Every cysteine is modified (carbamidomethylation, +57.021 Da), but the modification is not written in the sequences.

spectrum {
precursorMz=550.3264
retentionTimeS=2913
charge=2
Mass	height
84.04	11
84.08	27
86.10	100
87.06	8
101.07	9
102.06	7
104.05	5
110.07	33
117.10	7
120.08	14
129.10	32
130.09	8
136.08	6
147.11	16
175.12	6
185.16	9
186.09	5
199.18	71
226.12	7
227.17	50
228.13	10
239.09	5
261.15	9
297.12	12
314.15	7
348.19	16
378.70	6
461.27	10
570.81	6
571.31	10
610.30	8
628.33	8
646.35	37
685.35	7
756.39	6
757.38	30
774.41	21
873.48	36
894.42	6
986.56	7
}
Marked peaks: 84.04 (immonium Q-NH3); 84.08 (immonium K-NH3); 86.10 (immonium L/I); 87.06 (immonium N); 101.07 (immonium Q); 129.10 (y(1)-H2O); 130.09 (y(1)-NH3); 147.11 (y(1)); 186.09 (internal QG); 199.18 (a(2)); 227.17 (b(2)); 228.13 (internal VQ); 261.15 (y(2)); 314.15 (internal QGQ); 348.19 (y(3)); 378.70 (y(7)-H2O++); 461.27 (y(4)); 571.31 (y(5)-H2O); 628.33 (y(6)-H2O); 646.35 (y(6)); 756.39 (y(7)-H2O); 757.38 (y(7)-NH3); 774.41 (y(7)); 873.48 (y(8)); 986.56 (y(9))
Rank 1: LLVQGQLSNK
Probability: 99%
PTMs: none
Chemical formula: C48H86N14O15
Monoisotopic mass: 1098.6397 Da
Intensity explained: 80%
Bond coverage: 8 of 9
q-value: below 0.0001
From protein: Single-stranded DNA-binding protein (MEDL_68606, A0A8S3VKU0)
Protein positions: 106-115
Species: Mytilus edulis
Neutral mass: 1098.638 Da
Residues the ladder does not order: G5-Q6

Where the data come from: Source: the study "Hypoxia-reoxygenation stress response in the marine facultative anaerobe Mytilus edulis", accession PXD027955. Sample species: Mytilus edulis. Cleaved with trypsin. Measurements were performed with Q Exactive as the instrument.